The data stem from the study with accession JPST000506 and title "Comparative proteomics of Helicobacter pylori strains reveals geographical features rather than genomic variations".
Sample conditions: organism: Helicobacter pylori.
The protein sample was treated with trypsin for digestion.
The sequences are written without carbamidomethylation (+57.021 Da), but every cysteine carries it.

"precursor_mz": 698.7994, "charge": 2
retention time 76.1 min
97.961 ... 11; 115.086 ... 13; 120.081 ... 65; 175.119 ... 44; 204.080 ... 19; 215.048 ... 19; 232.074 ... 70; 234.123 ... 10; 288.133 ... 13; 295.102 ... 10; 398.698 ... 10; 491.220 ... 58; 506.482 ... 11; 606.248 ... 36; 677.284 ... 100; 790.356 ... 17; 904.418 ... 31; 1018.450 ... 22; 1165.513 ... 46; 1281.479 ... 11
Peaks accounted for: y1 175.119, y4 491.220, y5 606.248, y6 677.284, y7 790.356, y8 904.418, y9 1018.450, y10 1165.513, b2 232.074, a2 204.080, F immonium 120.081
Proposed sequence: ACFNNLADSNDR
Posterior probability: 0.99
Alternatives: none found
Formula: C55H85N19O22S | Error: +0.4 ppm | Bonds covered: 8 of 11 | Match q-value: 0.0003 | Protein: Phosphopentomutase (deoB, P56195) | Position in protein: 38-49 | Species: Helicobacter pylori